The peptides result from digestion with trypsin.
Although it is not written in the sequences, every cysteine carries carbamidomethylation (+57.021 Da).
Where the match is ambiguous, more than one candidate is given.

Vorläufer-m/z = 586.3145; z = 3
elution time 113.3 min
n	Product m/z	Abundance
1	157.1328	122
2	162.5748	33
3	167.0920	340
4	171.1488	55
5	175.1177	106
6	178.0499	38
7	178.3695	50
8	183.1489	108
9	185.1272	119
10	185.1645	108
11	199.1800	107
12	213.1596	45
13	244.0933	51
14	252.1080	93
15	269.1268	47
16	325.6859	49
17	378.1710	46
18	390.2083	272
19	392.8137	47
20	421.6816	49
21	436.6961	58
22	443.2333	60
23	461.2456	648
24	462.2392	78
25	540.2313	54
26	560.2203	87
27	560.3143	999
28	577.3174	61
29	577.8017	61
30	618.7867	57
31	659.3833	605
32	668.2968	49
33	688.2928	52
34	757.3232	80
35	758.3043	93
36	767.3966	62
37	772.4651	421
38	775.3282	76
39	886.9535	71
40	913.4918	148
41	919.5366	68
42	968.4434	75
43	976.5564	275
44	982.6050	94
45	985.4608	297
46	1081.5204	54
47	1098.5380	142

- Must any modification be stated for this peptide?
  The answer is no.

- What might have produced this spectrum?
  {"ALENEMSPILVVATNR": "secure"}

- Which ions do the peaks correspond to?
  y5 560.3143; y4 461.2456; y6 659.3833; y7 772.4651; b9 985.4608; y3 390.2083; b10 1098.5380; a2 157.1328; b2 185.1272; internal LV-CO 185.1645; y1 175.1177; y9 982.6050; b7-NH3 758.3043; b7-H2O 757.3232; b7 775.3282; b9-NH3 968.4434; y4-H2O 443.2333; b5-NH3 540.2313; b10-NH3 1081.5204; b6 688.2928; internal EN 244.0933; internal LV 213.1596

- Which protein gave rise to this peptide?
  RuvB-like helicase (AT9943_LOCUS23344, A0A7G2FL66), residues 289 to 304 (shared; other genes: 2).

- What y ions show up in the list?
  y1, y3, y4, y5, y6, y7 and y9.

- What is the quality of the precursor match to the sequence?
  The mass error is +1.6 ppm, as the calculated m/z is 586.3136.

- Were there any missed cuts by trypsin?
  The peptide contains none.